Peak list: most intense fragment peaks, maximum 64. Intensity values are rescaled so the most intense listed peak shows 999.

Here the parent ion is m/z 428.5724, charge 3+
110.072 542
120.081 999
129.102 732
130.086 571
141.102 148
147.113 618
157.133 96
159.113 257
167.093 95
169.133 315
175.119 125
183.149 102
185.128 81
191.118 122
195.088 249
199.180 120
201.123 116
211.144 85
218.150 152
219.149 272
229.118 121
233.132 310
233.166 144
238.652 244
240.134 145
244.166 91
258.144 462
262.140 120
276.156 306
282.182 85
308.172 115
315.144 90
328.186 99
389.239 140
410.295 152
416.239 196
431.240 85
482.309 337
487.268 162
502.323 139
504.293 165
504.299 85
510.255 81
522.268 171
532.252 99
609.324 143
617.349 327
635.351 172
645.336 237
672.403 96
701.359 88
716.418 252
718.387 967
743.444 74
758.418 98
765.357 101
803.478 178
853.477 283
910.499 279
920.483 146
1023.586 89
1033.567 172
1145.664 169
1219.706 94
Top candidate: M[Oxidation]LLGHVDLIEK [99%]
Mods: oxidation on M1
Molecular formula: C57H98N14O17S
Calculated mass: 1282.6955 Da
Precursor mass error: -0.1 ppm
Bond coverage: 9 of 10
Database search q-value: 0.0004
Order taken from the database: M1-L2
Ions assigned: 718.387 [b7-64], 129.102 [y1-18], 147.113 [y1], 130.086 [y1-17], 110.072 [immonium H], 258.144 [y2-18], 617.349 [y5], 233.132 [a2], 276.156 [y2], 853.477 [y7], 910.499 [y8], 716.418 [y6], 504.293 [b5-64], 389.239 [y3], 502.323 [y4], 308.172 [int LGH], 328.186 [int VDL], 1023.586 [y9]

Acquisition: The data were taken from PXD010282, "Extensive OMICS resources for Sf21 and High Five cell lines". Species listed for the study: Spodoptera frugiperda and Trichoplusia ni. The sample: strain: Sf21; material: cells; extract: tryptic peptides, high pH reversed-phase prefractionated; method: MaxQuant Andromeda peak list, HCD FTMS. enzyme=trypsin. The peak lists were processed by MaxQuant, which moves fragments of known charge to their 1+ m/z.